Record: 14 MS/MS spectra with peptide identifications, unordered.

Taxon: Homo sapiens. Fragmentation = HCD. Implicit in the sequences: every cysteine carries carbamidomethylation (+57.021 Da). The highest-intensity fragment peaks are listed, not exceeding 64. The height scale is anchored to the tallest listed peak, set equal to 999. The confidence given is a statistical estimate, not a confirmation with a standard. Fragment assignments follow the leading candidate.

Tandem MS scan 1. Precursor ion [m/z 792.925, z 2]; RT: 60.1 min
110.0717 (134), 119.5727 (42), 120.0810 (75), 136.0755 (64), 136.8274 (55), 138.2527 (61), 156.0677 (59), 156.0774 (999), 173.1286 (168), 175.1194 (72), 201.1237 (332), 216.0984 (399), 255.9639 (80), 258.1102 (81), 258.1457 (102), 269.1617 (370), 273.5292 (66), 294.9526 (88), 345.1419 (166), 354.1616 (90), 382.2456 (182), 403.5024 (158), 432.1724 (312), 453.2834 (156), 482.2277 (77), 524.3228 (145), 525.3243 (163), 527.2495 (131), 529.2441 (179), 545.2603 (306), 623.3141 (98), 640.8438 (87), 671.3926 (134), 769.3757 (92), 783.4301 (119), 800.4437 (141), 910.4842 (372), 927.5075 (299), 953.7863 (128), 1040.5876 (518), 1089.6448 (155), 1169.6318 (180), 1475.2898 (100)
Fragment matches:
156.08: y1
269.16: y2
382.25: y3
453.28: y4
524.32: y5
671.39: y6
927.51: y8
1040.59: y9
1169.63: y10
201.12: b2
545.26: b5
910.48: y8-NH3
640.84: y11-NH3++
527.25: b5-H2O
769.38: b7-NH3
173.13: a2
216.10: internal SQ
258.11: internal QE
345.14: internal SQE
432.17: internal SSQE
110.07: H immonium
120.08: F immonium
Proposed peptides:
#1 LSSQEIQQFAALLH	very high, 99%
Formula: C71H113N19O22; Share of listed intensity explained: 73%; Order not shown by the fragments: L1-S2, S3-Q4

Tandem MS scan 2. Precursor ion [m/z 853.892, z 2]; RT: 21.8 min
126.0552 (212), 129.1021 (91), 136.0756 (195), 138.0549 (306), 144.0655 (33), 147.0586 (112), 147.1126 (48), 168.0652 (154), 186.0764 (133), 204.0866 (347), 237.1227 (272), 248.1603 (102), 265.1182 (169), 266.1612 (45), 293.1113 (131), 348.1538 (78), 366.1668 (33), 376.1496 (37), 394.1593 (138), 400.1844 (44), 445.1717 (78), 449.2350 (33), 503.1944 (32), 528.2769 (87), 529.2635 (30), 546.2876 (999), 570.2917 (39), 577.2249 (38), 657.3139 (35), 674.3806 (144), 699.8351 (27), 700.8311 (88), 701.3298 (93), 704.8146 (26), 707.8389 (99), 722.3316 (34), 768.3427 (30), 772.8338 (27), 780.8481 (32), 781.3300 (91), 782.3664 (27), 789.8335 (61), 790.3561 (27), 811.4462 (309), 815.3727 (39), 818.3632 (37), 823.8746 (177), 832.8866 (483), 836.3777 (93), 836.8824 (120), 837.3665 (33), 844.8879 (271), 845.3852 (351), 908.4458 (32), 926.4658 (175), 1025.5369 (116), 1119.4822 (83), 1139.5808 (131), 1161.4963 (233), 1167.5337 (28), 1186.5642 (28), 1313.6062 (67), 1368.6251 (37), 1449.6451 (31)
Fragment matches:
147.11: y1
248.16: y2
449.24: y4
546.29: y5
674.38: y6
811.45: y7
926.47: y8
1025.54: y9
1139.58: y10
570.29: y10++
700.83: y12++
782.37: y13++
144.07: b1
1161.50: b9
780.85: b13++
129.10: y1-H2O
528.28: y5-H2O
529.26: y5-NH3
844.89: precursor-H2O++
845.39: precursor-NH3++
237.12: internal YT-CO
265.12: internal YT
266.16: internal HK
400.18: internal PSNT
136.08: Y immonium
701.33: y12++ isotope
Proposed peptides:
#1 [Acetyl]-TYTCNVDHKPSNTK	very high, 99%
Formula: C71H111N21O26S; Share of listed intensity explained: 54%; Order not shown by the fragments: T3-C4, S11-N12

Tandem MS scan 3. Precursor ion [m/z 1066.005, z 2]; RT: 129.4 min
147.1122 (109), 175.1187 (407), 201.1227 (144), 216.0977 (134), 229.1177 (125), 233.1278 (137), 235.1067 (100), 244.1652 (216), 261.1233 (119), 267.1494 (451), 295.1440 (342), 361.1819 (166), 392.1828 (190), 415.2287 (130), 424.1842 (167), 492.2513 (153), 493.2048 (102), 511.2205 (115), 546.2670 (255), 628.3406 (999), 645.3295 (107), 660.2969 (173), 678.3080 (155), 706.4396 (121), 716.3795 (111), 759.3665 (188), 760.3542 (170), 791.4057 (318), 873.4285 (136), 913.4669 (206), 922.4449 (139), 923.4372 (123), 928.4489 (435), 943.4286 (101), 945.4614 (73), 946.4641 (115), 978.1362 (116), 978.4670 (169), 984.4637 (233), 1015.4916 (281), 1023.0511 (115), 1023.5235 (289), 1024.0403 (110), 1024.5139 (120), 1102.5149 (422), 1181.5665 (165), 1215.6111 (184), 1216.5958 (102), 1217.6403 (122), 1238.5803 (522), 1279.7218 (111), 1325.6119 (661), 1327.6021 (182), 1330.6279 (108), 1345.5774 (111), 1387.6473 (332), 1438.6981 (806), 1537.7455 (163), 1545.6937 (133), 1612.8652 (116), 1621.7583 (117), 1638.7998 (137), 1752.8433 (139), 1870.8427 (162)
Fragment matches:
175.12: y1
361.18: y3
628.34: y6
791.41: y7
922.44: y8
1181.57: y11
1238.58: y12
1325.61: y13
216.10: internal GGT
Proposed peptides:
#1 LYANNVMSGGTTMYPGIADR	high, 90%
Formula: C91H143N25O30S2; Share of listed intensity explained: 26%; Order not shown by the fragments: L1-M7, G10-T12, P15-I17, A18-D19

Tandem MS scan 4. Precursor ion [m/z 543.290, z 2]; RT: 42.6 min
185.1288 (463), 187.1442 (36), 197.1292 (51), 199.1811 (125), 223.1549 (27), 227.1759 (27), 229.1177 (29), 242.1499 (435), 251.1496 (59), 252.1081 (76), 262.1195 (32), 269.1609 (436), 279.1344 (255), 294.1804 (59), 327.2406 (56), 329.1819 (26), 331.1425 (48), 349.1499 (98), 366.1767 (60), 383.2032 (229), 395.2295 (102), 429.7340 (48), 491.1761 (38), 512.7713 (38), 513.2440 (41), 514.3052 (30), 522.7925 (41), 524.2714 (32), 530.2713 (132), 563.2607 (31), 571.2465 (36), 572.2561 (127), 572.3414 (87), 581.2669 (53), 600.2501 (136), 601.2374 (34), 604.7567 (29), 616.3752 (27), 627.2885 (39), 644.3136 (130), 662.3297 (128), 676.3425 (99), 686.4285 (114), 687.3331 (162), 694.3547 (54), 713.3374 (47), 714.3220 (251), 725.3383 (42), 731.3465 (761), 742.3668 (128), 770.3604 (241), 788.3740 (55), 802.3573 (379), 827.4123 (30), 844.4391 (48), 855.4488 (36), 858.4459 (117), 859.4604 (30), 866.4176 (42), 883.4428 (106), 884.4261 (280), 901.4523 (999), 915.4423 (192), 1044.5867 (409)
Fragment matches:
269.16: y2
383.20: y3
530.27: y4
644.31: y5
731.35: y6
366.18: y6++
901.45: y8
185.13: b2
242.15: b3
251.15: y2-H2O
513.24: y4-NH3
627.29: y5-NH3
713.34: y6-H2O
714.32: y6-NH3
883.44: y8-H2O
884.43: y8-NH3
252.11: internal NH
262.12: internal NF
331.14: internal SNF-H2O
349.15: internal SNF
Proposed peptides:
#1 AIGISNFNHL	very high, 99%
Formula: C49H76N14O14; Share of listed intensity explained: 55%; Order not shown by the fragments: A1-I2, H9-L10

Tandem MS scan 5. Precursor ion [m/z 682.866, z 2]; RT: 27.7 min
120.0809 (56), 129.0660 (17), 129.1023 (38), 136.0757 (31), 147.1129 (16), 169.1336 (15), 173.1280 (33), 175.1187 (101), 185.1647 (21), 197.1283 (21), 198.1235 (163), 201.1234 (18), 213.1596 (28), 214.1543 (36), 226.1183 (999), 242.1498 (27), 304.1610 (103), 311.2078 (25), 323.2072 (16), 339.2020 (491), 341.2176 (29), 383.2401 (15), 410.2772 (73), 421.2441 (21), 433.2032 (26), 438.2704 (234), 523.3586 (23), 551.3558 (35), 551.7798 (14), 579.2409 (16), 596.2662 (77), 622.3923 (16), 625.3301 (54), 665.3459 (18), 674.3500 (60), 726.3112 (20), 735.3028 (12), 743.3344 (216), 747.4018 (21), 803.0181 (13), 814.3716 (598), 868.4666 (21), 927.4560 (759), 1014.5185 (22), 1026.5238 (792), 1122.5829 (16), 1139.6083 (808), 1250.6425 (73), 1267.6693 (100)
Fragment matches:
175.12: y1
304.16: y2
433.20: y3
596.27: y4
743.33: y5
814.37: y6
927.46: y7
1026.52: y8
1139.61: y9
1267.67: y10
226.12: b2
339.20: b3
438.27: b4
551.36: b5
622.39: b6
579.24: y4-NH3
726.31: y5-NH3
1122.58: y9-NH3
1250.64: y10-NH3
625.33: y10-H2O++
421.24: b4-NH3
198.12: a2
311.21: a3
410.28: a4
523.36: a5
674.35: precursor-NH3++
185.16: internal IV-CO
213.16: internal IV
214.15: internal QI-CO
242.15: internal QI
341.22: internal QIV
120.08: F immonium
136.08: Y immonium
Proposed peptides:
#1 PQIVIAFYEER	very high, 99%
Formula: C64H97N15O18; Share of listed intensity explained: 95%; Order not shown by the fragments: none

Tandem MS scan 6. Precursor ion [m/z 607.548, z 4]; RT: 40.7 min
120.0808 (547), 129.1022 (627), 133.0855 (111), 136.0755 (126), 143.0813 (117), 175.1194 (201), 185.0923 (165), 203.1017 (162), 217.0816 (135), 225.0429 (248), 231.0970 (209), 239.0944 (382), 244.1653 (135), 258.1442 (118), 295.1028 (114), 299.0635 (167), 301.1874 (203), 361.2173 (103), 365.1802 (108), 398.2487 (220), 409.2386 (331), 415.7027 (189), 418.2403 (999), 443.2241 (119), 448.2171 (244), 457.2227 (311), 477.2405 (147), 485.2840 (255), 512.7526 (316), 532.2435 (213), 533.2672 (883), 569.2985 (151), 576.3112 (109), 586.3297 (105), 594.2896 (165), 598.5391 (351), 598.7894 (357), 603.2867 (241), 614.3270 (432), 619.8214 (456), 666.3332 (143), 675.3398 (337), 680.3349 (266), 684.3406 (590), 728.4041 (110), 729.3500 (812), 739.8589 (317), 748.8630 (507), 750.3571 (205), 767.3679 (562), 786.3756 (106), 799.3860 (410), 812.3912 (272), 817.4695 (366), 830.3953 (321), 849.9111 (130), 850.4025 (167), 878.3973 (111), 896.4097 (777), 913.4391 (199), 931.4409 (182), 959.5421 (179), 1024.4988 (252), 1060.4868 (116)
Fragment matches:
175.12: y1
361.22: y3
418.24: y4
533.27: y5
680.33: y6
767.37: y7
896.41: y8
1024.50: y9
512.75: y9++
569.30: y10++
619.82: y11++
684.34: y12++
748.86: y13++
799.39: y14++
849.91: y15++
878.40: y8-H2O
675.34: y12-H2O++
739.86: y13-H2O++
185.09: internal TT-H2O
203.10: internal TT
217.08: internal SE
231.10: internal TE
258.14: internal KE
120.08: F immonium
Proposed peptides:
#1 VKGLSEDTTEETLKESFDGSVR	high, 90%
Formula: C102H167N27O41; Share of listed intensity explained: 48%; Order not shown by the fragments: V1-D7, S20-V21

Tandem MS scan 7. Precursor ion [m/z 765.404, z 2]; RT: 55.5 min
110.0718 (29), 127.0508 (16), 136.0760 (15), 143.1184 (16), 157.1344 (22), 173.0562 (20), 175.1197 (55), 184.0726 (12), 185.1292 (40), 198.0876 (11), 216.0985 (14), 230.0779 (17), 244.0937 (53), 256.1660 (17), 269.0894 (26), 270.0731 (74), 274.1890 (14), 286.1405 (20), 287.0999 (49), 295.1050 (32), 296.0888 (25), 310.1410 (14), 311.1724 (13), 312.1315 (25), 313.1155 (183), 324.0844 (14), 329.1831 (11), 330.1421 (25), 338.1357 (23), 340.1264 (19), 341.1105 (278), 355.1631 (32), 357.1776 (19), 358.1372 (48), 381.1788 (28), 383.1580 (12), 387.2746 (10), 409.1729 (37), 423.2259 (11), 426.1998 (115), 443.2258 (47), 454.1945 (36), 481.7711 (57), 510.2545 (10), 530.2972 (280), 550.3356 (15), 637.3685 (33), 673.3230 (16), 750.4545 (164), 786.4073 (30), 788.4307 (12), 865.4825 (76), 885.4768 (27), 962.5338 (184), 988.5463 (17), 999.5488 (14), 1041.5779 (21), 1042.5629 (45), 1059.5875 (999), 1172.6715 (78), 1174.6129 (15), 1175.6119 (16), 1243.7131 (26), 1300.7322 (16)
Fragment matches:
175.12: y1
274.19: y2
387.27: y3
550.34: y4
637.37: y5
750.45: y6
865.48: y7
962.53: y8
481.77: y8++
1059.59: y9
530.30: y9++
1172.67: y10
1243.71: y11
1300.73: y12
230.08: b2
287.10: b3
358.14: b4
1041.58: y9-H2O
1042.56: y9-NH3
269.09: b3-H2O
270.07: b3-NH3
340.13: b4-H2O
341.11: b4-NH3
454.19: b5-NH3
330.14: a4
157.13: internal AL-CO
173.06: internal N[Deamidated]G
185.13: internal AL
244.09: internal N[Deamidated]GA
310.14: internal PPD
357.18: internal N[Deamidated]GAL
423.23: internal LPPD
510.25: internal PPDLS
673.32: internal PPDLSY
136.08: Y immonium
Proposed peptides:
#1 NN[Deamidated]GALPPDLSYIVR	high, 95%
Formula: C68H108N18O22; Share of listed intensity explained: 77%; Order not shown by the fragments: N1-N2

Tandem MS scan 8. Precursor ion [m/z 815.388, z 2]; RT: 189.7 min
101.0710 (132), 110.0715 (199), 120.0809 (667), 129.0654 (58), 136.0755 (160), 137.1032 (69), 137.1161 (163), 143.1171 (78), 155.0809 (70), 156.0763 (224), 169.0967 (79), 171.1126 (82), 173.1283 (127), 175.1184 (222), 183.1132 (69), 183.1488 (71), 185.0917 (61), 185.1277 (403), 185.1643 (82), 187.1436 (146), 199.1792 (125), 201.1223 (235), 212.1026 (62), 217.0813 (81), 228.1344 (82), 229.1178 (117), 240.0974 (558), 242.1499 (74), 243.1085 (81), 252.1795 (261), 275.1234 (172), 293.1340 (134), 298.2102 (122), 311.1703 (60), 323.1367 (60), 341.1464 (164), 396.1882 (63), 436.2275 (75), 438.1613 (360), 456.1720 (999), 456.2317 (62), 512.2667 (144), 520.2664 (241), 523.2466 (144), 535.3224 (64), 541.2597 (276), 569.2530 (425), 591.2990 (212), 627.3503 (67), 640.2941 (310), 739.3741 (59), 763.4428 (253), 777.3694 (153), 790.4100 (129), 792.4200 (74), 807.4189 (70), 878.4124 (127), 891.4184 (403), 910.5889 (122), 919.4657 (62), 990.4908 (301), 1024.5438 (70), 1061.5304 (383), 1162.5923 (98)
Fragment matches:
156.08: y1
293.13: y2
520.27: y5
591.30: y6
777.37: y7
891.42: y8
990.49: y9
1061.53: y10
240.10: b2
341.15: b3
456.17: b4
569.25: b5
640.29: b6
739.37: b7
275.12: y2-H2O
323.14: b3-H2O
438.16: b4-H2O
212.10: a2
541.26: a5
129.07: internal AG
143.12: internal AV-CO
171.11: internal AV
185.13: internal IA
201.12: internal DI-CO
217.08: internal TD
228.13: internal GGL
229.12: internal DI
101.07: Q immonium
110.07: H immonium
Proposed peptides:
#1 [Gln->pyro-Glu]-QQTDIAVNWAGGLHH	very high, 99%
Formula: C72H104N22O22; Share of listed intensity explained: 62%; Order not shown by the fragments: Q1-Q2, G11-L13

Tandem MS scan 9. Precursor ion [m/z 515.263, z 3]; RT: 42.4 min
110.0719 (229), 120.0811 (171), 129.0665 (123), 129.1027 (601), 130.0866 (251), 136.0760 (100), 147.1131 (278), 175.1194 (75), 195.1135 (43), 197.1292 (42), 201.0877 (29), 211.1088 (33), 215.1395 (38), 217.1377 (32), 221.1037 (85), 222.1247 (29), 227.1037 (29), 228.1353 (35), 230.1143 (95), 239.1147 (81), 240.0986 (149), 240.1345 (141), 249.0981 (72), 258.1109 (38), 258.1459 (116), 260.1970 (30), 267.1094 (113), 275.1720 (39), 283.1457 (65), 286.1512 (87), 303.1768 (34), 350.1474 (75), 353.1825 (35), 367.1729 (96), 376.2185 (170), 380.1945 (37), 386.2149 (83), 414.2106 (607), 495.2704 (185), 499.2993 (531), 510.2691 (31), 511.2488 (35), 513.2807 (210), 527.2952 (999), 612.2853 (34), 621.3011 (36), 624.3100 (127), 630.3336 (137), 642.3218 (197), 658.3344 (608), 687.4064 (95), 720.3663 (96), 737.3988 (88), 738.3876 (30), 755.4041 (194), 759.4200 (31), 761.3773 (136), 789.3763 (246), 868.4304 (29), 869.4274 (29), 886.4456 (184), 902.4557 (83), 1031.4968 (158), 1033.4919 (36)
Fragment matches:
147.11: y1
275.17: y2
376.22: y3
513.28: y4
642.32: y5
755.40: y6
886.45: y7
286.15: b2
414.21: b3
527.30: b4
658.33: b5
789.38: b6
902.46: b7
1031.50: b8
129.10: y1-H2O
130.09: y1-NH3
258.15: y2-NH3
495.27: y4-H2O
624.31: y5-H2O
737.40: y6-H2O
868.43: y7-H2O
869.43: y7-NH3
621.30: y10-NH3++
510.27: b4-NH3
386.21: a3
499.30: a4
761.38: a6
221.10: internal HT-H2O
230.11: internal TQ
239.11: internal HT
240.10: internal EQ-H2O
249.10: internal EH-H2O
258.11: internal EQ
267.11: internal EH
367.17: internal HTQ
380.19: internal LEH
110.07: H immonium
Proposed peptides:
#1 REQIMMLEHTQK	very high, 99%
Formula: C64H110N20O20S2; Share of listed intensity explained: 82%; Order not shown by the fragments: R1-E2

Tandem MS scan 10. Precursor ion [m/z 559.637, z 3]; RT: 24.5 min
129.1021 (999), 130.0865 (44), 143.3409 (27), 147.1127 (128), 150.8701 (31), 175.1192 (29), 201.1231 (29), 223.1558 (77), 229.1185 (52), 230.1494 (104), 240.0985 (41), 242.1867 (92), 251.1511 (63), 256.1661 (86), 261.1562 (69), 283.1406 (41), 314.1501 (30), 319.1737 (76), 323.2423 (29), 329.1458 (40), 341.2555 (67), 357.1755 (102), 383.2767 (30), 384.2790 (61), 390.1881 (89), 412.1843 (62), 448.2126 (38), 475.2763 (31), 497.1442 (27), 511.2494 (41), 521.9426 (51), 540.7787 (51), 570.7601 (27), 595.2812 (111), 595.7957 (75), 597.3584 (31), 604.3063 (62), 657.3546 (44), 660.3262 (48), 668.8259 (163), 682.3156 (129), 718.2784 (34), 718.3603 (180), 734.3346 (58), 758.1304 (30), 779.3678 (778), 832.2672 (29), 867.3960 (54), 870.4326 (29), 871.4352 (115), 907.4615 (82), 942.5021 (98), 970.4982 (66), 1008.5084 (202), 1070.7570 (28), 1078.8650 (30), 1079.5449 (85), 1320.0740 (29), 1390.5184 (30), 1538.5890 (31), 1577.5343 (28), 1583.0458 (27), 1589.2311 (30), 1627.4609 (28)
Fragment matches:
175.12: y1
319.17: y3
448.21: y4
595.28: y5
682.32: y6
779.37: y7
390.19: y7++
907.46: y8
1008.51: y9
1079.54: y10
604.31: y11++
668.83: y12++
718.36: y13++
521.94: y14+++
242.19: b2
341.26: b3
595.80: y11-NH3++
323.24: b3-H2O
201.12: internal VE-CO
229.12: internal VE
230.15: internal TK
329.15: internal EQA
357.18: internal VEQ
Proposed peptides:
#1 IKVEQATKPSFESGR	very high, 99%
Formula: C73H121N21O24; Share of listed intensity explained: 48%; Order not shown by the fragments: S13-G14

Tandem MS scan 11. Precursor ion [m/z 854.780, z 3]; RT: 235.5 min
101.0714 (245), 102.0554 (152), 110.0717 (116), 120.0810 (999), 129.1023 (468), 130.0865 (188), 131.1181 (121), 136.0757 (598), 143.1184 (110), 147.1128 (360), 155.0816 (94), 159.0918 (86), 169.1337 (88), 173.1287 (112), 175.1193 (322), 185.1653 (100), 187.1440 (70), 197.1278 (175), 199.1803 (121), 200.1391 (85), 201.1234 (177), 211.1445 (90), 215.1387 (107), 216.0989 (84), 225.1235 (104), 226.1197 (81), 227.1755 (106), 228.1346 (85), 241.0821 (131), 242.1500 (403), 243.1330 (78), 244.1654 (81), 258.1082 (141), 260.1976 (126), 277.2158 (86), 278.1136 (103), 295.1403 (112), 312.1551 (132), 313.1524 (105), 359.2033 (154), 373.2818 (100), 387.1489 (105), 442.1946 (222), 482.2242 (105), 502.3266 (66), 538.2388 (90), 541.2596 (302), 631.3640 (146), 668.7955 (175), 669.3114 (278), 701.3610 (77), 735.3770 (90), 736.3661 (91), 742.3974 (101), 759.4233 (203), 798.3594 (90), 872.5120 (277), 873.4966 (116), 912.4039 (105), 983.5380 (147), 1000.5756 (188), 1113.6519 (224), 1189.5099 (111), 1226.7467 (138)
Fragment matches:
147.11: y1
260.20: y2
373.28: y3
187.14: y3++
502.33: y4
631.36: y5
759.42: y6
872.51: y7
1000.58: y8
1113.65: y9
1226.75: y10
313.15: b3
442.19: b4
541.26: b5
669.31: b6
798.36: b7
912.40: b8
1189.51: b10
129.10: y1-H2O
130.09: y1-NH3
742.40: y6-NH3
983.54: y8-NH3
295.14: b3-H2O
199.18: internal LL-CO
200.14: internal VQ-CO
215.14: internal EL-CO
216.10: internal SQ
225.12: internal EL-H2O
227.18: internal LL
228.13: internal VQ
242.15: internal LQ
243.13: internal EL
258.11: internal QE
278.11: internal NY
387.15: internal QEE
101.07: Q immonium
102.06: E immonium
120.08: F immonium
136.08: Y immonium
Proposed peptides:
#1 PSQEVQENYNFLLQLQEELLK	high, 90%
Formula: C115H180N28O38; Share of listed intensity explained: 72%; Order not shown by the fragments: P1-Q3, Y9-N10

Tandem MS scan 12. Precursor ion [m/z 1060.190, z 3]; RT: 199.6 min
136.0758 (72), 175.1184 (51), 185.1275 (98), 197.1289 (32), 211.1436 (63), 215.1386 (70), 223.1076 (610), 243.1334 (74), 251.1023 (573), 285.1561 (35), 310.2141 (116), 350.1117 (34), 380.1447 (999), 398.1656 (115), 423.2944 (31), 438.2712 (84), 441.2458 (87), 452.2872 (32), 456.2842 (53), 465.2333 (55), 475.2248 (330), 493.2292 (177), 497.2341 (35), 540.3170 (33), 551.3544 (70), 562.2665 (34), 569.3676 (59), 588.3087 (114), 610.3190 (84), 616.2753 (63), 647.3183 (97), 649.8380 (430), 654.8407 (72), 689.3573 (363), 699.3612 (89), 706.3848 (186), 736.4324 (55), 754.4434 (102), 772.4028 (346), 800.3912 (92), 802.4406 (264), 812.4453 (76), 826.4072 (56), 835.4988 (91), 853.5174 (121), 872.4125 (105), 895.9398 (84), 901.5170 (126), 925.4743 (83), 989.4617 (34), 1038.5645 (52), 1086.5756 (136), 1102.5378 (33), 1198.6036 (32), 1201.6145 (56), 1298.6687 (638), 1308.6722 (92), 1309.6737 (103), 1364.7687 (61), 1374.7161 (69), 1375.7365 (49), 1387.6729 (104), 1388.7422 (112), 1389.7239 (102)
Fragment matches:
175.12: y1
475.22: y4
588.31: y5
689.36: y6
802.44: y7
1201.61: y11
1298.67: y12
649.84: y12++
706.38: y13++
895.94: y16++
989.46: b18++
285.16: internal GQV
380.14: internal SYE
398.17: internal PDGQ
493.23: internal SYEL
497.23: internal PDGQV
610.32: internal PDGQVI
136.08: Y immonium
Proposed peptides:
#1 EM[Oxidation]VRAAASSSPERSYELPDGQVITIGNER	high, 90%
Formula: C132H216N40O49S; Share of listed intensity explained: 46%; Order not shown by the fragments: E1-R13, S14-E16, D19-V22, G26-E28

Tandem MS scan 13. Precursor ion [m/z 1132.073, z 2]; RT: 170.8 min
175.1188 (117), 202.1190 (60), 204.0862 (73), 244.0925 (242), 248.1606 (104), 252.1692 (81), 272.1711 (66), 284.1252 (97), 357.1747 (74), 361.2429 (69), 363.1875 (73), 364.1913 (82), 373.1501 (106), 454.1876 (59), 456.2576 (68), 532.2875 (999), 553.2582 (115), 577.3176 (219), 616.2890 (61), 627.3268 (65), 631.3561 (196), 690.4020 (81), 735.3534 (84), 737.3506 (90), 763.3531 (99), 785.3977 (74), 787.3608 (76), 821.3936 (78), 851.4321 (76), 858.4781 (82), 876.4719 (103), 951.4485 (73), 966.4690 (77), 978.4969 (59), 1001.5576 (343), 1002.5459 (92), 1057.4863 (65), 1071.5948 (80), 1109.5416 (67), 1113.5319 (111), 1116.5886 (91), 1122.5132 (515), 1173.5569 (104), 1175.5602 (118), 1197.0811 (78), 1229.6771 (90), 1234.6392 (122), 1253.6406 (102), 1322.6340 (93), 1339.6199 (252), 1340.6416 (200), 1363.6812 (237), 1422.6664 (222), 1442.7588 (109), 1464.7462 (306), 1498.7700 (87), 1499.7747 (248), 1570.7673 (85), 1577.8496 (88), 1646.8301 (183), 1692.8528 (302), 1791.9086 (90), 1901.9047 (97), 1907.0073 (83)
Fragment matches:
175.12: y1
272.17: y2
532.29: y4
631.36: y5
858.48: y7
1234.64: y10
1363.68: y11
1464.75: y12
1577.85: y13
1692.85: y14
1791.91: y15
244.09: b3
357.17: b4
1175.56: b11
454.19: b5-NH3
553.26: b6-NH3
Proposed peptides:
#1 DGALNVDLTEFQTNLVPYPR at M+1	high, 90%
Formula: C101H156N26O33; Share of listed intensity explained: 37%; Order not shown by the fragments: D1-A3, Q12-T13, N14-L15, P17-Y18

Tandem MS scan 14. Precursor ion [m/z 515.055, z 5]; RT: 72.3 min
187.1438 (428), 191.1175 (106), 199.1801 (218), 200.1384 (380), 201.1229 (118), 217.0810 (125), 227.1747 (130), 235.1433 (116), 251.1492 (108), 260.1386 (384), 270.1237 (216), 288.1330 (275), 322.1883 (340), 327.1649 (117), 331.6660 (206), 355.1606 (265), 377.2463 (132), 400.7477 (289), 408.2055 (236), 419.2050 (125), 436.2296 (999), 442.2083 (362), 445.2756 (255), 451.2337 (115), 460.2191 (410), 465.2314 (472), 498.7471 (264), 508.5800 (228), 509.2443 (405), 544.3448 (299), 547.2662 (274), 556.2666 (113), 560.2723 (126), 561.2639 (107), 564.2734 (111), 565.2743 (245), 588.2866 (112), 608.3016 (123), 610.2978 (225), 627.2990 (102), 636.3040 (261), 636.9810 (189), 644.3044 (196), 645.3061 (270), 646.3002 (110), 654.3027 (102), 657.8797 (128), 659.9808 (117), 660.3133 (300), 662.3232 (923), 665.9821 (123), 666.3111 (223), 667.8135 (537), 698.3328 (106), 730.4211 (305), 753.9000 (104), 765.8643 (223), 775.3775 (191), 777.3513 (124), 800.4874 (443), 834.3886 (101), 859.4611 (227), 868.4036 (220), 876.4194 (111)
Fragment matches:
322.19: y2
436.23: y3
565.27: y4
662.32: y5
331.67: y5++
777.35: y6
876.42: y7
556.27: y13+++
665.98: y16+++
419.21: y3-NH3
547.27: y4-H2O
666.31: y16+++ isotope
Proposed peptides:
#1 [Acetyl]-TFATLSELHCDKLHVDPENFR	high, 90%
Formula: C113H171N31O36S; Share of listed intensity explained: 25%; Order not shown by the fragments: T1-L5, S6-L8, H9-H14, F20-R21